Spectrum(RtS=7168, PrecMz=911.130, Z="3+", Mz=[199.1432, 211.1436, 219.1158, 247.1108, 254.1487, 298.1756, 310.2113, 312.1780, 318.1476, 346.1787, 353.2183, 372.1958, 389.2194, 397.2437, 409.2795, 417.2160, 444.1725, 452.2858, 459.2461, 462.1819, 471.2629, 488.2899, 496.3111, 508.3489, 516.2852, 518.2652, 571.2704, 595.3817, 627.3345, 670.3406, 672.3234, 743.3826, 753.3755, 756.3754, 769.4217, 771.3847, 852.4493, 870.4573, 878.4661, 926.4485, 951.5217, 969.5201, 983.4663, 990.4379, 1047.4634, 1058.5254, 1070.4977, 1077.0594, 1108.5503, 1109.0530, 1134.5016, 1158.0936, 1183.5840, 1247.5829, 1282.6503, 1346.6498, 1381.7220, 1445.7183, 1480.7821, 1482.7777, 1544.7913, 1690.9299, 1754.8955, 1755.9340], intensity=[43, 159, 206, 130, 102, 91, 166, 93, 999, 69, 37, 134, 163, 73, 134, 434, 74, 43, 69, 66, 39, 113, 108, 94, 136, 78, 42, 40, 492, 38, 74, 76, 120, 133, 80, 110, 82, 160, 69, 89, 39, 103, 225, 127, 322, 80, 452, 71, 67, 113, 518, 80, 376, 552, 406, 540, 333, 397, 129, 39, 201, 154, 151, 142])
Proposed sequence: GLM[+15.9949]VVTGSESPIVVVLSGSM[+15.9949]EPAFHR (prob. 0.99)
Chemical formula: C119H195N31O38S2
Protein match: Signal peptidase complex catalytic subunit SEC11 (MEDL_33669, A0A8S3SJ12)
Taxon: Mytilus edulis
Precursor neutral mass: 2730.368 Da
Stretches of unproven order: G1-M3, T6-I12, S19-M20, P22-A23, H25-R26
Ion assignments:
| m/z | ion |
|---|---|
| 199.14 | internal VV |
| 211.14 | internal PI |
| 219.12 | internal M[+15.9949]V-CO |
| 247.11 | internal M[+15.9949]V |
| 254.15 | b3-CH4SO |
| 298.18 | internal SPI |
| 310.21 | internal PIV |
| 312.18 | y2 |
| 318.15 | b3 |
| 346.18 | internal M[+15.9949]VV |
| 353.22 | b4-CH4SO |
| 389.22 | a4 |
| 397.24 | internal SPIV |
| 409.28 | internal PIVV |
| 417.22 | b4 |
| 452.29 | b5-CH4SO |
| 459.25 | y3 |
| 488.29 | a5 |
| 508.35 | internal PIVVV |
| 516.29 | b5 |
| 627.33 | y5 |
| 743.38 | b8-H2O |
| 756.38 | y6 |
| 926.45 | y8-CH4SO |
| 983.47 | y9-CH4SO |
| 990.44 | y8 |
| 1047.46 | y9 |
| 1070.50 | y10-CH4SO |
| 1108.55 | y21^2 |
| 1109.05 | y21^2 M+1 |
| 1134.50 | y10 |
| 1158.09 | y22^2 |
| 1183.58 | y11-CH4SO |
| 1247.58 | y11 |
| 1282.65 | y12-CH4SO |
| 1346.65 | y12 |
| 1381.72 | y13-CH4SO |
| 1445.72 | y13 |
| 1480.78 | y14-CH4SO |
| 1544.79 | y14 |
| 1690.93 | y16-CH4SO |

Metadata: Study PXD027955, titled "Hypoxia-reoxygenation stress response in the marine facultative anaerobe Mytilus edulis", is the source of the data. This sample is of Mytilus edulis origin. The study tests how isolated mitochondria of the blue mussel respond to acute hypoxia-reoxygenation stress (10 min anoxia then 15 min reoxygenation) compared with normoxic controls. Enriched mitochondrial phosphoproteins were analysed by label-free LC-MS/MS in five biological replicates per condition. Sample conditions: material: digestive gland mitochondria; extract: phosphoprotein enrichment; treatment: normoxic control. Proteins were subjected to digestion with trypsin. The instrument used was Q Exactive.